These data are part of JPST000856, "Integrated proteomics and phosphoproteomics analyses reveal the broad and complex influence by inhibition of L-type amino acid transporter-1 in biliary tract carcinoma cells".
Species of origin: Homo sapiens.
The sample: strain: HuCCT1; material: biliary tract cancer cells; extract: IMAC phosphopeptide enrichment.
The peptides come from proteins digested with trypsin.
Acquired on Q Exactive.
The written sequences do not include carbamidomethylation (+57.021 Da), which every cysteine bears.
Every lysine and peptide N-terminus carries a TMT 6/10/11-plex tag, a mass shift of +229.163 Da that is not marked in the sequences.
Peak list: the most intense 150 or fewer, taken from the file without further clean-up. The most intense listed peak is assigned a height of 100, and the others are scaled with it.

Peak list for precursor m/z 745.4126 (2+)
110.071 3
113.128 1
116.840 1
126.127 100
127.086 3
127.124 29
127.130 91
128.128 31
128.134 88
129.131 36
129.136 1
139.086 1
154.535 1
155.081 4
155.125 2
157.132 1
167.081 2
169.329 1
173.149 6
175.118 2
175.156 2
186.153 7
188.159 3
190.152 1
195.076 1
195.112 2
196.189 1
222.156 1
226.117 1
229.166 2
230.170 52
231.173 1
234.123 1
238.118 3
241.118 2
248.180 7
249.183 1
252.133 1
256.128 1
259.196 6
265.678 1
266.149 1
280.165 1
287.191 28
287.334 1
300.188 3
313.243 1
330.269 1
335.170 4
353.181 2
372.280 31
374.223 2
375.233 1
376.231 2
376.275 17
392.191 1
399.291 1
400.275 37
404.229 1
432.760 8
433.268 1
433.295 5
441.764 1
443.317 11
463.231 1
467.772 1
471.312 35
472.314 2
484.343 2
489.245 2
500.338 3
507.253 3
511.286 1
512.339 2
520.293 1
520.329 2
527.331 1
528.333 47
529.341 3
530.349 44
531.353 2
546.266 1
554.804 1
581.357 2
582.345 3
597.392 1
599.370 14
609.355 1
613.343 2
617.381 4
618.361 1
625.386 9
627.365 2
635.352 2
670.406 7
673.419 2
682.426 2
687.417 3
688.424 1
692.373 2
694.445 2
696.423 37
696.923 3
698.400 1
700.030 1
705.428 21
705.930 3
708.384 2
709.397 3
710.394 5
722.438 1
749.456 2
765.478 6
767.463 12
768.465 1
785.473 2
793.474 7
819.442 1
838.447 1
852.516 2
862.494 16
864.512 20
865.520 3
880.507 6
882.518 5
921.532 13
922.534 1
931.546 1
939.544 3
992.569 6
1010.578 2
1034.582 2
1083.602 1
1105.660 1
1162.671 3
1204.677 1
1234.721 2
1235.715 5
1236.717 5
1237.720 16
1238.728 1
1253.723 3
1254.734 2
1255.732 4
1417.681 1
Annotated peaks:
376.275  y1
433.295  y2
530.349  y3
287.191  b1
400.275  b2
471.312  b3
528.333  b4
625.386  b5
722.438  b6
793.474  b7
512.339  y3-18
599.370  y4-98
670.406  y5-98
767.463  y6-98
864.512  y7-98
432.760  y7-98^2
921.532  y8-98
992.569  y9-98
1105.660  y10-98
862.494  b8-98
259.196  a1
372.280  a2
443.317  a3
500.338  a4
597.392  a5
694.445  a6
765.478  a7
696.423  prec-98^2
127.086  int GP-28
155.081  int GP
195.112  int PP
226.117  int AGP
252.133  int GPP
266.149  int PPA
230.170  whole tag
126.127  reporter ion
127.124  reporter ion
127.130  reporter ion
128.128  reporter ion
128.134  reporter ion
129.131  reporter ion
129.136  reporter ion
231.173  whole tag+i
472.314  b3+i
529.341  b4+i
531.353  y3+i
696.923  prec-98^2+i
768.465  y6-98+i
865.520  y7-98+i
922.534  y8-98+i
Sequence: GLAGPPAS[Phospho]PGK
Estimated probability: 99%
Also possible: none found
Elemental formula: C58[13C]8H111N14[15N]2O20P
Precursor error: -0.1 ppm
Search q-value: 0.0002
From protein: NHS-like protein 3 (NHSL3, Q9P206)
Taxon: Homo sapiens
Precursor neutral mass: 1488.811 Da
Stretches of unproven order: none